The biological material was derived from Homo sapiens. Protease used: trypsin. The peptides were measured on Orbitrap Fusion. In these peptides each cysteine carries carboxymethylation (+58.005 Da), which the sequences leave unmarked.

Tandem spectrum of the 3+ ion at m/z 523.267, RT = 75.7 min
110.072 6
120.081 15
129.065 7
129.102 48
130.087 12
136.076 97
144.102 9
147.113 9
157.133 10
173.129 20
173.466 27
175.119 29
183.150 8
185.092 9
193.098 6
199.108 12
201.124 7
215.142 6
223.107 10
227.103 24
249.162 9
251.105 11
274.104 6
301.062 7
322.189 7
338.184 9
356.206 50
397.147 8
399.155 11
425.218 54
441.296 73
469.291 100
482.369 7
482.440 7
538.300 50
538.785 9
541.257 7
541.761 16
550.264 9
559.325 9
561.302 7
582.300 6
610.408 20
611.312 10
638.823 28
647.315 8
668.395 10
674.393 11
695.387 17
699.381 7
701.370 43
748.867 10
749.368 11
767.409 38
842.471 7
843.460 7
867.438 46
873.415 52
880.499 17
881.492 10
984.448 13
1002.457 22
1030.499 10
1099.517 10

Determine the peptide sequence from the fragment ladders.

Precursor m/z 523.267 at 3+ works out to 1566.779 Da neutral mass.

y ladder, starting at 19.018 for water plus a proton, read from the C-terminus:
y1 175.119: +156.101 = R
y2 338.184: +163.065 = Y
y3 425.218: +87.034 = S
y4 538.300: +113.082 = L/I
y5 701.370: +163.070 = Y
y7 873.415: +172.045 = a mass that would fit D + G
y8 1002.457: +129.042 = E
y9 1099.517: +97.060 = P
Mass difference, last y ion to MH+: 468.27 = unidentified residues

Start at 1.007 (a proton) and follow the b series from the N-terminus:
b 356.206: +355.199 = unidentified residues
b 469.291: +113.085 = L/I
b 695.387: +226.096 = a mass that would fit E + P
b 867.438: +172.051 = a mass that would fit D + G
b 1030.499: +163.061 = Y

Reading, N- to C-terminus: <355.199>LPE<172.051>YLSYR (unresolved stretches are given as masses). Mass does not tell L from I, so L stands for either.

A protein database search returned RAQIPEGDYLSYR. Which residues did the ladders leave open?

355.199 = RAQ (calculated 355.197)
172.051 = GD (calculated 172.048)
Calculated mass 1566.779 Da; observed 1566.779 Da.

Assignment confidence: confident
Ion assignments: 136.08: imm. Y, 173.13: int LS-CO, 175.12: y1, 199.11: int PE-CO, 201.12: int LS, 223.11: int SY-CO, 227.10: int PE, 251.11: int SY, 338.18: y2, 356.21: b3, 399.16: int PEGD, 425.22: y3, 441.30: a4, 469.29: b4, 538.30: y4, 541.26: y9-H2O++, 550.26: y9++, 695.39: b6, 701.37: y5, 867.44: b8, 873.42: y7, 984.45: y8-H2O, 1002.46: y8, 1030.50: b9, 1099.52: y9